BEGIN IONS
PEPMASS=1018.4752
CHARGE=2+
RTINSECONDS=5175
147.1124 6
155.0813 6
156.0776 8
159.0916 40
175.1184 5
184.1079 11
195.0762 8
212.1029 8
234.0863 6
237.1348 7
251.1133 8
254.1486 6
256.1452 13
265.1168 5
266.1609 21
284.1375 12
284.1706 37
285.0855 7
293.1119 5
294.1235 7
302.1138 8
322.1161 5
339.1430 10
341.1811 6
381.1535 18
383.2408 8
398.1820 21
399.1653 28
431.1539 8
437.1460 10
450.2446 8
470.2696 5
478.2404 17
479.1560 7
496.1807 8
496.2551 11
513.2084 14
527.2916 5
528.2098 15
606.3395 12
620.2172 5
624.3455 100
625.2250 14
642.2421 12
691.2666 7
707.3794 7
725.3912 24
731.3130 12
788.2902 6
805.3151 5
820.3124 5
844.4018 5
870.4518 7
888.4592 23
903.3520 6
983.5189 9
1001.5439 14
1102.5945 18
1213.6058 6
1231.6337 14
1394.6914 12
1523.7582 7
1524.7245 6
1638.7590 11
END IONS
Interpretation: NPWDEYETIYTPGSVHK, probability 0.99
Bond coverage: 15 of 16; Order not fixed by the main ion series: N1-P2
Explained peaks:
mz,ion
147.1124,y1
284.1706,y2
383.2408,y3
470.2696,y4
527.2916,y5
624.3455,y6
725.3912,y7
888.4592,y8
1001.5439,y9
1102.5945,y10
1231.6337,y11
1394.6914,y12
1523.7582,y13
1638.7590,y14
212.1029,b2
398.1820,b3
513.2084,b4
642.2421,b5
805.3151,b6
266.1609,y2-H2O
606.3395,y6-H2O
707.3794,y7-H2O
870.4518,y8-H2O
983.5189,y9-H2O
1213.6058,y11-H2O
195.0762,b2-NH3
381.1535,b3-NH3
496.1807,b4-NH3
625.2250,b5-NH3
788.2902,b6-NH3
184.1079,a2
155.0813,internal-PG
237.1348,internal-VH
256.1452,internal-PW-CO
265.1168,internal-YT
284.1375,internal-PW
293.1119,internal-EY
302.1138,internal-WD
341.1811,internal-PGSV
399.1653,internal-PWD
431.1539,internal-WDE
478.2404,internal-PGSVH
528.2098,internal-PWDE
691.2666,internal-PWDEY
820.3124,internal-PWDEYE
159.0916,Imm-W

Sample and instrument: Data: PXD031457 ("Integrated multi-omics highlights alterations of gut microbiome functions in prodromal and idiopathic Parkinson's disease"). The sample: organism: human gut metagenome; material: feces. The protein sample was treated with trypsin for digestion. Note that the instrument was Q Exactive HF.